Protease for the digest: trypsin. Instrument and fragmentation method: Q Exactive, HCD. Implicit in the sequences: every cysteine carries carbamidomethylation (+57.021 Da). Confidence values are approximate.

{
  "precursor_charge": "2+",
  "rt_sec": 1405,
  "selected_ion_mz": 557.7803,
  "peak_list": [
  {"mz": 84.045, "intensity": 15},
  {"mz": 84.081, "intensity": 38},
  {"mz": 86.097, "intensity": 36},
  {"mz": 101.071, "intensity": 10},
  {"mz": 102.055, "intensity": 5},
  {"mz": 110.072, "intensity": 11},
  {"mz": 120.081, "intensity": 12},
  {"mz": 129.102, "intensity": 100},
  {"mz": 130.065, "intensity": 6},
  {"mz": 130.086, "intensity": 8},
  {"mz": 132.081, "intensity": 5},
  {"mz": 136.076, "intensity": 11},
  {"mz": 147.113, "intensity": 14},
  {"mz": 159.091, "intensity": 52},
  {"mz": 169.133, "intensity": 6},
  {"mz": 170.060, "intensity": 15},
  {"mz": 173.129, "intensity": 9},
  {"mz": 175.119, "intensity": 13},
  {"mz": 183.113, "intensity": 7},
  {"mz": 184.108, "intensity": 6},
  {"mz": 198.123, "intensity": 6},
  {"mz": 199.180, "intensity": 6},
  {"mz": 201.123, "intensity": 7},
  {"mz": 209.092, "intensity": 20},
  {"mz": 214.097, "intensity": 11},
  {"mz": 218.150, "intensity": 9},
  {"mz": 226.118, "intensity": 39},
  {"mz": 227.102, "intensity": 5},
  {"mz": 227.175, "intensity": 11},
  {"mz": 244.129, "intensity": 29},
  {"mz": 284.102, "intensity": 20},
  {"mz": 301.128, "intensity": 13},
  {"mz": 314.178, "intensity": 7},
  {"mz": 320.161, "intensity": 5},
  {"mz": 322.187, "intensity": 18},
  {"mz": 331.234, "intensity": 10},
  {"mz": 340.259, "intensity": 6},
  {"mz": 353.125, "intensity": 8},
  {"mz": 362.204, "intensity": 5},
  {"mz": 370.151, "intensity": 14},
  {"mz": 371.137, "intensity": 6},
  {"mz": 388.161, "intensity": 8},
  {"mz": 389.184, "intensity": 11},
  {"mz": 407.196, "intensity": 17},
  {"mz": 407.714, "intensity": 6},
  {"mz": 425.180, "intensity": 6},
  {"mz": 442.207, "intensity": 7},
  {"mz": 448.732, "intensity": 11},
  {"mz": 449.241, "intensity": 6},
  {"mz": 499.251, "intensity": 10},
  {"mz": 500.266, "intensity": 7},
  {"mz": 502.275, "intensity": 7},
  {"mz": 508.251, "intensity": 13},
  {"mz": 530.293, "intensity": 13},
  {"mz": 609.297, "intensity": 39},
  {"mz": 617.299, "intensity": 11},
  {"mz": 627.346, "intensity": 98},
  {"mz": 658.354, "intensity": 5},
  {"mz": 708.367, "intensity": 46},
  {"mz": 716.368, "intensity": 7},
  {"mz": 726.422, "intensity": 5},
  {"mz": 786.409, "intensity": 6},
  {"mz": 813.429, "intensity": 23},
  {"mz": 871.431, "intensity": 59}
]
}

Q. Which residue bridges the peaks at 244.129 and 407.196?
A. They sit 163.067 apart, and that matches tyrosine (Y) (residue mass 163.063).

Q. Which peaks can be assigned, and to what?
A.
175.119: y1 +R
322.187: y2 +F
508.251: y4 +GE
609.297: y5 +T
708.367: y6 +V
871.431: y7 +Y
500.266: y8++ +K
244.129: b2 +DK
407.196: b3 +Y
226.118: b2-H2O
227.102: b2-NH3
389.184: b3-H2O
84.045: Imm-E-H2O
84.081: Imm-K-NH3
102.055: Imm-E
120.081: Imm-F
136.076: Imm-Y

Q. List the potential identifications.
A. DKYVTGEFR 99%
Another precursor seems to contribute: WNSVPPASAGK (2+), giving y1 147.113, b2 301.128, y4 362.204, b3 388.161, y6 530.293, y7 627.346